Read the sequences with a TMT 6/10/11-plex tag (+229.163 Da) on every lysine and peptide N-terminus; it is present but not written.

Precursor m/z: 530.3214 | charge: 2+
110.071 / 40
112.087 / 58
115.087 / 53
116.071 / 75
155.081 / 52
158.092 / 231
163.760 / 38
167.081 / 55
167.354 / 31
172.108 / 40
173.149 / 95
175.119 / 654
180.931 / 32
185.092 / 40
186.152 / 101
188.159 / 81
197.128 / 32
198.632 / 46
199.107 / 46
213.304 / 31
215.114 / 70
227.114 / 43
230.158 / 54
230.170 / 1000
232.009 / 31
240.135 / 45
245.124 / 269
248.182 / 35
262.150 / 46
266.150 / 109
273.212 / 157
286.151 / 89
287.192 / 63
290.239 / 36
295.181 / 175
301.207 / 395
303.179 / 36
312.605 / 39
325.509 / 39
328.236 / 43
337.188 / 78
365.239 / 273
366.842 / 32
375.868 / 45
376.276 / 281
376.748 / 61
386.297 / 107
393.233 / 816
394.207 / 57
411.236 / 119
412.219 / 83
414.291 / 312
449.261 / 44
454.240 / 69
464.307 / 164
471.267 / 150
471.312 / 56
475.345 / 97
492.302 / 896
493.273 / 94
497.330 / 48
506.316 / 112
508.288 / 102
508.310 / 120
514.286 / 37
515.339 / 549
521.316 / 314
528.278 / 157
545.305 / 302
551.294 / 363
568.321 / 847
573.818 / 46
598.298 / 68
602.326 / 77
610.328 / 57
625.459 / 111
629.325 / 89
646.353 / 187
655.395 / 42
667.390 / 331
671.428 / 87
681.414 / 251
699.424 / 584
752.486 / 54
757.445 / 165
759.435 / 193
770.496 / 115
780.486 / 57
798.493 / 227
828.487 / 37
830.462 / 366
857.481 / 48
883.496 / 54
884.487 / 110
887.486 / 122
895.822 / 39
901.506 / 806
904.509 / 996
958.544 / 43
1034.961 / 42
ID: ALTELQR [0.85] / something else [0.15]
PTMs: only the fixed ones | Calculated monoisotopic mass: 1058.6287 Da | Cleavages seen: 5 of 6 | Order taken from the database: E4-L5
Identified fragments: 175.119 = y1 | 303.179 = y2 | 545.305 = y4 | 646.353 = y5 | 759.435 = y6 | 301.207 = b1 | 414.291 = b2 | 515.339 = b3 | 158.092 = y1-NH3 | 286.151 = y2-NH3 | 528.278 = y4-NH3 | 629.325 = y5-NH3 | 497.330 = b3-H2O | 273.212 = a1 | 386.297 = a2 | 521.316 = parent-H2O²⁺ | 112.087 = imm R-NH3 | 230.170 = intact tag

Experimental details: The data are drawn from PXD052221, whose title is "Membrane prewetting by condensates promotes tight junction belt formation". Species of origin: Canis lupus familiaris. Conditions of this sample: strain: MDCK-II. Protease: trypsin. The experiment used Orbitrap Fusion Lumos as its mass spectrometer.